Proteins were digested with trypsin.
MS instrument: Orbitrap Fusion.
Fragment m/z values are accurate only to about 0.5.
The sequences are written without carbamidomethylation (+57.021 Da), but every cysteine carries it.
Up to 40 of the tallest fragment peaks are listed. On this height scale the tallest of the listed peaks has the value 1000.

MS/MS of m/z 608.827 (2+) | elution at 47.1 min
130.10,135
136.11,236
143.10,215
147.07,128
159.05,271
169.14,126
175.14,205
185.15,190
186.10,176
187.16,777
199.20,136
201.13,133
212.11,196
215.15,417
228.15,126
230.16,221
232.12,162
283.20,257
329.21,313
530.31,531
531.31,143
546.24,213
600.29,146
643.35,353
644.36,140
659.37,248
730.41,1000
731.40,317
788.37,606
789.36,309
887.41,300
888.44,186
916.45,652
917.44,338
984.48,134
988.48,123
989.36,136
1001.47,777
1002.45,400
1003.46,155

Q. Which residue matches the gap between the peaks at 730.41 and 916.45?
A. Difference 186.04, in line with tryptophan (W) (residue mass 186.08).

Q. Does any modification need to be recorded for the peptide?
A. No reportable modification.

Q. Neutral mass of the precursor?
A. The expression (m/z − 1.00728) × 2 evaluates to 1215.639 Da.

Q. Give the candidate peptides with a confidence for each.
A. AASAWSLGQIGR
Conf.: near certain, 99%
Lower-ranked matches: n/a

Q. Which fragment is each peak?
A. 175.14 y1, 232.12 y2, 530.31 y5, 643.35 y6, 730.41 y7, 916.45 y8, 143.10 b2, 230.16 b3, 215.15 y2-NH3, 212.11 b3-H2O, 283.20 b4-H2O, 546.24 a6, 659.37 a7, 159.05 W immonium, 531.31 y5 M+1, 644.36 y6 M+1, 731.40 y7 M+1, 917.44 y8 M+1

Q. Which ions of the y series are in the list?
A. y1, y2, y5, y6, y7 and y8.

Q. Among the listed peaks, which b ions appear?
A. b2 and b3.

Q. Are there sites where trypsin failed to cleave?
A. There are none.

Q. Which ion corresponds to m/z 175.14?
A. The peak at m/z 175.14 comes from y1, that is, the last residue (R), charge 1+.